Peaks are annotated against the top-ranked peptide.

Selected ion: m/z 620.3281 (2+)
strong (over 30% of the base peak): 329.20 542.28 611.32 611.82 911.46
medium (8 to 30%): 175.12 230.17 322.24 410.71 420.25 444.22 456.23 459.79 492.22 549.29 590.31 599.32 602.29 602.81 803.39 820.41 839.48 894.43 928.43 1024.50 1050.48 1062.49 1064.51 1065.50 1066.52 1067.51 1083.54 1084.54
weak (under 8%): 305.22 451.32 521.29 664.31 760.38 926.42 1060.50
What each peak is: 175.12 y1+, 329.20 y3+, 444.22 y4+, 820.41 y7+, 410.71 y7++, 420.25 b1+, 911.46 b5+, 456.23 b5++, 803.39 y7-NH3+, 894.43 b5-NH3+, 611.32 parent-H2O++, 611.82 parent-NH3++, 492.22 internal GYRD, 305.22 tag ion
Candidate peptides:
1. [TMTpro]-DGYRDGPR 90%
Molecular formula: C46[13C]7H83N15[15N]2O17
Calculated mass: 1238.6328 Da
Mass error: +7.1 ppm
Explained intensity: 55%
Bonds covered: 4 of 7
Residues the ladder does not order: G2-R4, G6-P7

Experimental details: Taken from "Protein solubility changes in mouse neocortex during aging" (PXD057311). Sample source (organism): Mus musculus. Sample conditions: run type: fraction series; material: neocortex; fraction: basic pH fraction 30. Digestion protease: trypsin. Instrument: Orbitrap Exploris 480; fragmentation: HCD.